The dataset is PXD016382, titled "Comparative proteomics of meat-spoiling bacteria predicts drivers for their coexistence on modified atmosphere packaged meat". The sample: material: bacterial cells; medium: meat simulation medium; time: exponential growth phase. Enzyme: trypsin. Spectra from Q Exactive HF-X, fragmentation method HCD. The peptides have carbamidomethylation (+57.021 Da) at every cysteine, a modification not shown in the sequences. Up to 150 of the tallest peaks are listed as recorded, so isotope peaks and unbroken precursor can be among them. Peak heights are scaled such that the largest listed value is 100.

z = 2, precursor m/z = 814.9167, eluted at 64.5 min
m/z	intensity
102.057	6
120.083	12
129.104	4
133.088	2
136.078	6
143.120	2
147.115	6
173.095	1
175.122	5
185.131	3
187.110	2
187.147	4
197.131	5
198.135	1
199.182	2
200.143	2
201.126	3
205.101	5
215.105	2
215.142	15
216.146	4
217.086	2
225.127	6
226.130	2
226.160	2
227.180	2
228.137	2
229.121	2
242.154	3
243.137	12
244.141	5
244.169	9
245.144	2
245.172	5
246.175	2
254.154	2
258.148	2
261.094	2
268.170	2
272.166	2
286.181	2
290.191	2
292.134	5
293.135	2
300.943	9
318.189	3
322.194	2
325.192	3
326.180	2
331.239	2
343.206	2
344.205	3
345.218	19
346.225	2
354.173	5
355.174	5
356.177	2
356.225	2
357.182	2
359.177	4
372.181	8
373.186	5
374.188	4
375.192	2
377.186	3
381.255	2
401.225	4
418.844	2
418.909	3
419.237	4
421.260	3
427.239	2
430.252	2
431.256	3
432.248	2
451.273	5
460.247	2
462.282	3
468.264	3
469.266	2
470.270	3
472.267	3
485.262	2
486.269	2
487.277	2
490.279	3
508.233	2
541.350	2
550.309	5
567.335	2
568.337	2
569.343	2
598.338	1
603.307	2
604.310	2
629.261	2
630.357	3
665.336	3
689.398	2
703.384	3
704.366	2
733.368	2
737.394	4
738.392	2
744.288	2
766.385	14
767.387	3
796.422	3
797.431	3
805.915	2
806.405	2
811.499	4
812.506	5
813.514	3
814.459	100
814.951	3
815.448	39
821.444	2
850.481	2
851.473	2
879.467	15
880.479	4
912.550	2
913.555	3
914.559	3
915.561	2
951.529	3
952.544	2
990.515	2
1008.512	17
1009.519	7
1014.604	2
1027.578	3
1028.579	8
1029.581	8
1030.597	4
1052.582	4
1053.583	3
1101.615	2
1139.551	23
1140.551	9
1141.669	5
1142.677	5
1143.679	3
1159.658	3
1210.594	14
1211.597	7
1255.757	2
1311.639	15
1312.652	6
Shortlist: {"FGITAMEITDEVFR": 0.99}
Formula: C73H113N17O23S; Theoretical neutral mass: 1627.7916 Da; Precursor mass error: +16.7 ppm; Bond coverage: 12 of 13; Source protein: Ornithine carbamoyltransferase (argF, A0AAW8R9Z6); Precursor neutral mass: 1627.819 Da; Order not shown by the fragments: F1-G2
Identified fragments:
- y1, 175.122
- y2, 322.194
- y3, 421.260
- y4, 550.309
- y5, 665.336
- y6, 766.385
- y7, 879.467
- y8, 1008.512
- y9, 1139.551
- y10, 1210.594
- y11, 1311.639
- b2, 205.101
- b3, 318.189
- b4, 419.237
- b5, 490.279
- y8-H2O, 990.515
- y12-NH3++, 704.366
- b4-H2O, 401.225
- b5-H2O, 472.267
- b6-H2O, 603.307
- a3, 290.191
- precursor-H2O++, 805.915
- precursor-NH3++, 806.405
- internal-GIT-H2O, 254.154
- internal-ITA-H2O, 268.170
- internal-GIT, 272.166
- internal-ITA, 286.181
- E immonium, 102.057
- F immonium, 120.083
- y6 M+1, 767.387
- y8 M+1, 1009.519
- y9 M+1, 1140.551
- y10 M+1, 1211.597
- y11 M+1, 1312.652